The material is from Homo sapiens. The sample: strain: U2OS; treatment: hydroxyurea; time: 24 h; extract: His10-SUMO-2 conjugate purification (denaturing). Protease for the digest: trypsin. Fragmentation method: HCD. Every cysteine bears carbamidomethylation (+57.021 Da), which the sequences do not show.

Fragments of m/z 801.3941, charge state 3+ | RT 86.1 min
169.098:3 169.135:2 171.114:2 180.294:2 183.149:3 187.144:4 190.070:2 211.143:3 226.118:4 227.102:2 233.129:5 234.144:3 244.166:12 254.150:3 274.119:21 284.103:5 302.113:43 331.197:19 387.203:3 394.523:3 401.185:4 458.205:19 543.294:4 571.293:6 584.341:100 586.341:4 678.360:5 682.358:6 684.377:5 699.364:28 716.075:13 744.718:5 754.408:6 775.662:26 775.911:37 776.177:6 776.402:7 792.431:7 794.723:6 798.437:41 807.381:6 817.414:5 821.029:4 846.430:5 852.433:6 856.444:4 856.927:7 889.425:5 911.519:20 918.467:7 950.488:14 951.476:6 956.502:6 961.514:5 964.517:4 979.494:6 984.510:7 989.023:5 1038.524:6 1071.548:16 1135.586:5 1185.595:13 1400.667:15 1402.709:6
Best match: DWVGINGFLSQNCIVDPGVSPK
ID confidence: 0.90
Mods: only the fixed ones
Chemical formula: C107H164N28O33S
Theoretical neutral mass: 2401.1736 Da
Precursor mass error: -5.5 ppm
Share of listed intensity explained: 59%
Backbone bonds with an ion: 14 of 21
Species: Homo sapiens
Precursor neutral mass: 2401.160 Da
Fragment matches:
| m/z | ion |
|---|---|
| 244.166 | y2 |
| 331.197 | y3 |
| 584.341 | y6 |
| 699.364 | y7 |
| 798.437 | y8 |
| 911.519 | y9 |
| 1071.548 | y10 |
| 1185.595 | y11 |
| 1400.667 | y13 |
| 302.113 | b2 |
| 401.185 | b3 |
| 458.205 | b4 |
| 571.293 | b5 |
| 889.425 | b8 |
| 1135.586 | y21-NH3++ |
| 284.103 | b2-H2O |
| 984.510 | b9-H2O |
| 274.119 | a2 |
| 543.294 | a5 |
| 171.114 | internal-GI |
| 254.150 | internal-PGV |